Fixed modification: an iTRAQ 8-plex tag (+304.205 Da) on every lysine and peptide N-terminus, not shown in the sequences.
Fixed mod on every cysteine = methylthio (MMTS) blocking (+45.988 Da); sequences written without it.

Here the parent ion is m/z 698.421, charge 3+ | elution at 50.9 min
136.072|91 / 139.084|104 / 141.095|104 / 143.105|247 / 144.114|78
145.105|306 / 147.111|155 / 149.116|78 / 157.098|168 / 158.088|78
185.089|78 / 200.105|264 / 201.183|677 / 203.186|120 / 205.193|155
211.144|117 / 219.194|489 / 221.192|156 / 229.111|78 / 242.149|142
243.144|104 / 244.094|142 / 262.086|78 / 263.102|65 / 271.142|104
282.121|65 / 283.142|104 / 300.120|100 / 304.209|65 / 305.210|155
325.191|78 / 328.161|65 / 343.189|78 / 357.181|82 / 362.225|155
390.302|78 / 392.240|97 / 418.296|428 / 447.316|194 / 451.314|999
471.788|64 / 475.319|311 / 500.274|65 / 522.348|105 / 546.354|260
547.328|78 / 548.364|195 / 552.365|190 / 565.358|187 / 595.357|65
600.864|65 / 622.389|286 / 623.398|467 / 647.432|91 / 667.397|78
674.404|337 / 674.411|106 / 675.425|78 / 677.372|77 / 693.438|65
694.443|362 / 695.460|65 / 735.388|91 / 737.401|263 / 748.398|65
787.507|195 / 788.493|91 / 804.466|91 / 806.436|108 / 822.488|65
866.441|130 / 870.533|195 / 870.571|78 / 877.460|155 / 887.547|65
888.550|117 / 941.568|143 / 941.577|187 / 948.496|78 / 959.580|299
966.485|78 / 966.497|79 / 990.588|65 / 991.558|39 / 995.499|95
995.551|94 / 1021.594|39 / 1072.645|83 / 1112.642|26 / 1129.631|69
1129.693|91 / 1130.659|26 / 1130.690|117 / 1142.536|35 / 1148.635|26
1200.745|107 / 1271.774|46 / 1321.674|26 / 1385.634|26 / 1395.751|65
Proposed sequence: IQQLTALGAAQATAK
Match confidence: confident
Modified residues: only the fixed ones; Formula: C78[13C]14H161N25[15N]2O27; Theoretical neutral mass: 2092.2466 Da; From protein: Prefoldin subunit 5 (PFDN5, Q99471); Species: Homo sapiens; Precursor neutral mass: 2092.241 Da; Order not fixed by the main ion series: none
Matched peaks: 242.149 ALG internal; 271.142 AAQ internal; 305.210 whole tag; 328.161 GAAQ internal; 390.302 a1; 418.296 b1; 451.314 y1; 522.348 y2; 546.354 b2; 623.398 y3; 674.411 b3; 694.443 y4; 787.507 b4; 822.488 y5; 870.533 b5-H2O; 888.550 b5; 941.568 b6-H2O; 959.580 b6; 1021.594 y8; 1112.642 b8-NH3; 1129.693 b8; 1130.690 b8 M+1; 1200.745 b9; 1271.774 b10
Probably mixed in: GLFDEEM(+15.99)NEILTDPSDDTK (4+), giving 475.319 b2; 552.365 y2; 622.389 b3; 667.397 y3; 966.497 y6; 995.499 b6; 1142.536 b7

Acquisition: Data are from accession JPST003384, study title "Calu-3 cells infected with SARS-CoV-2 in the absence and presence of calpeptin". Biological source: Homo sapiens. Sample conditions: strain: Calu-3; material: cells. Digested with trypsin. The mass spectrometer was TripleTOF 5600.